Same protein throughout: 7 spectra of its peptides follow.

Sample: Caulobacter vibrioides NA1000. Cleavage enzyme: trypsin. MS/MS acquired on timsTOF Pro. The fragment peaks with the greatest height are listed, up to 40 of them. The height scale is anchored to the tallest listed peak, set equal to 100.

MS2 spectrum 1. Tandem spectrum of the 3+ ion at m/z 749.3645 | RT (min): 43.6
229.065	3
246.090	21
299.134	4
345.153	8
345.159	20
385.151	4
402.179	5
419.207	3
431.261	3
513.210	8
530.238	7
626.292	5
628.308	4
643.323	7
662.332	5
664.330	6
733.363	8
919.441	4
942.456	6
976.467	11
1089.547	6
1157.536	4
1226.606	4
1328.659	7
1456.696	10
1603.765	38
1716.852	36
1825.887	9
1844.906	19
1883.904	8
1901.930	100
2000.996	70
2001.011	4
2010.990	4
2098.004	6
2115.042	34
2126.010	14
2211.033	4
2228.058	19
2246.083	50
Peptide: MNVGQIFETHLGWAC(cam)ANLGK (0.99)
Annotation: 1901.930: y17, 2000.996: y18, 2246.083: parent, 1603.765: y14, 1716.852: y15, 2115.042: y19, 246.090: b2, 345.159: b3, 1844.906: y16, 976.467: y9, 1456.696: y13, 733.363: y7, 1883.904: y17-H2O, 513.210: b5-NH3, 530.238: b5, 643.323: b6, 942.456: y17-H2O^2, 2098.004: y19-NH3, 1089.547: y10, 664.330: b12^2, 402.179: b4, 662.332: y6, 626.292: b6-NH3, 919.441: b8, 1226.606: y11, 385.151: b4-NH3, 1157.536: b10, 431.261: y4, 229.065: b2-NH3

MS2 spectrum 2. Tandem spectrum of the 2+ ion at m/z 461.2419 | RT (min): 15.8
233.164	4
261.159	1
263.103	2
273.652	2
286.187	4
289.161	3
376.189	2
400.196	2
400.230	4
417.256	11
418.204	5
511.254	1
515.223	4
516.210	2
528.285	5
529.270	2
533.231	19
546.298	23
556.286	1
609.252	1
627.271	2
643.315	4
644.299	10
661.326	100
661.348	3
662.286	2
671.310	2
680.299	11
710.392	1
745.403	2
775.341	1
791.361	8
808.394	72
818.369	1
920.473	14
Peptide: LFDENRK (0.99)
Annotation: 661.326: y5, 808.394: y6, 546.298: y4, 417.256: y3, 644.299: y5-NH3, 791.361: y6-NH3, 528.285: y4-H2O, 233.164: a2, 643.315: y5-H2O, 400.230: y3-NH3, 286.187: y2-NH3, 515.223: DENR internal, 376.189: b3, 263.103: FD internal, 529.270: y4-NH3, 400.196: ENR internal, 273.652: y4^2, 261.159: b2

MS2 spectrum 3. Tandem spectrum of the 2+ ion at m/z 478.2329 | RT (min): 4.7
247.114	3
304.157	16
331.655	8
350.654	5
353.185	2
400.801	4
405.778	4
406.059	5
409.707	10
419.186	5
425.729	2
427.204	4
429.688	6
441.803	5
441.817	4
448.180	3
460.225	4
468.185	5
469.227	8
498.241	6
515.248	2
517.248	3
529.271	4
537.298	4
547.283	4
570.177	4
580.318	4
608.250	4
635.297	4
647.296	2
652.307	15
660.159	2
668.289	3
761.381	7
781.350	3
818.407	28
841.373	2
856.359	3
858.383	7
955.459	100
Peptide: HGVDKDER (0.99)
Annotation: 955.459: parent, 818.407: y7, 304.157: y2, 652.307: b6, 409.707: y7^2, 469.227: parent-H2O^2, 331.655: y5^2, 761.381: y6, 419.186: y3, 547.283: y4, 529.271: y4-H2O, 781.350: b7

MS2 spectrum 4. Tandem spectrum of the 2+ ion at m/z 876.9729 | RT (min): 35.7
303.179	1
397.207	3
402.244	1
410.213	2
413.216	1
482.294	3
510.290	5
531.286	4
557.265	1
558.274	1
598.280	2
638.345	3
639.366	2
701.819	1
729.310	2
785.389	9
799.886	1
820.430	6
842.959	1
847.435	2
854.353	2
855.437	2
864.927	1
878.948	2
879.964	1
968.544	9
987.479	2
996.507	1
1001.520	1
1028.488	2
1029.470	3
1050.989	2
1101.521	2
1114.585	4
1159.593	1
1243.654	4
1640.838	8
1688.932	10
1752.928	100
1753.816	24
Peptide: IPEAVQM(ox)PNLIEVQR (0.99)
Annotation: 1752.928: parent, 785.389: b7, 968.544: y8, 820.430: y14^2, 510.290: b5, 531.286: y4, 1243.654: y10, 482.294: a5, 638.345: b6, 402.244: y3, 303.179: y2

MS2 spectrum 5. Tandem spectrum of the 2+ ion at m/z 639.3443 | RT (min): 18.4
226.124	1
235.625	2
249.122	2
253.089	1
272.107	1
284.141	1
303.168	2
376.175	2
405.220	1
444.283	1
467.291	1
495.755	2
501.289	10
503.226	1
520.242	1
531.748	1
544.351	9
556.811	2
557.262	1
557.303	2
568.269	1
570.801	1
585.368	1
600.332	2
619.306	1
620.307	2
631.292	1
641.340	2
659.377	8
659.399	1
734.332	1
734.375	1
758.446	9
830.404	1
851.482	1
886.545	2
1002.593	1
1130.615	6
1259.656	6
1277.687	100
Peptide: FEDKVDKLQR (0.99)
Annotation: 1277.687: parent, 501.289: y8^2, 758.446: y6, 544.351: y4, 659.377: y5, 1130.615: y9, 886.545: y7, 249.122: a2, 556.811: y9-H2O^2, 557.303: y9-NH3^2, 520.242: b4, 619.306: b5, 734.332: b6

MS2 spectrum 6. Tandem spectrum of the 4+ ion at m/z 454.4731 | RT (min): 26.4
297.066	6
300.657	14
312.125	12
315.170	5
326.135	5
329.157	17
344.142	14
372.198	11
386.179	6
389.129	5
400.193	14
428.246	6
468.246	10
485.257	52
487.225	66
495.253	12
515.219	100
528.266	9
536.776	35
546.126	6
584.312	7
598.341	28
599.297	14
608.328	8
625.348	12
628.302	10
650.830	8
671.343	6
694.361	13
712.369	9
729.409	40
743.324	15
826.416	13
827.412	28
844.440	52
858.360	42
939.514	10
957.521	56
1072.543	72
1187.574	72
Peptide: DGRGEIDDIDNLGNRR (0.99)
Annotation: 515.219: b5, 1072.543: y9, 1187.574: y10, 487.225: a5, 957.521: y8, 844.440: y7, 485.257: y4-NH3, 858.360: b8, 729.409: y6, 536.776: y9^2, 827.412: y7-NH3, 598.341: y5-NH3, 329.157: b3, 743.324: b7, 344.142: IDD internal, 400.193: GRGE internal, 826.416: y7-H2O, 312.125: b3-NH3, 628.302: b6, 939.514: y8-H2O, 528.266: y9-NH3^2, 650.830: y11^2, 386.179: b4

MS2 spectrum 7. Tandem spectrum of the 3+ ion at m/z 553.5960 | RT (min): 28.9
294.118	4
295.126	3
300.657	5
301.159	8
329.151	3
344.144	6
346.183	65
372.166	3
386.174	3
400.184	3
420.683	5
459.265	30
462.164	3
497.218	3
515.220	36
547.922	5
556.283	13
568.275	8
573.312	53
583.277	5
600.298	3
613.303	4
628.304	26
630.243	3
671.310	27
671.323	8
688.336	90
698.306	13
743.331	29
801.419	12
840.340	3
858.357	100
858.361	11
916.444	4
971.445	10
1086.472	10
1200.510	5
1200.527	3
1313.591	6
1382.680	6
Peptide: DGRGEIDDIDNLGNR (0.99)
Annotation: 858.357: b8, 688.336: y6, 346.183: y3, 573.312: y5, 515.220: b5, 459.265: y4, 743.331: b7, 671.310: y6-NH3, 628.304: b6, 556.283: y5-NH3, 801.419: y7, 1086.472: b10, 971.445: b9, 301.159: a3, 344.144: IDD internal, 1313.591: b12, 547.922: parent-NH3^3, 1200.510: b11, 420.683: b8-H2O^2, 916.444: y8, 329.151: b3, 840.340: b8-H2O, 372.166: b7^2, 386.174: b4, 400.184: DNLG internal

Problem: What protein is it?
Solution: DNA-directed RNA polymerase subunit beta (rpoB, B8GZW7).

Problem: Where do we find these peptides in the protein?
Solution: IPEAVQMPNLIEVQR (18-32), DGRGEIDDIDNLGNR (445-459), DGRGEIDDIDNLGNRR (445-460), HGVDKDER (943-950), LFDENRK (1035-1041), FEDKVDKLQR (1047-1056), MNVGQIFETHLGWACANLGK (1125-1144).

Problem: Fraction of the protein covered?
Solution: 6% of the protein: 76 of 1356 residues.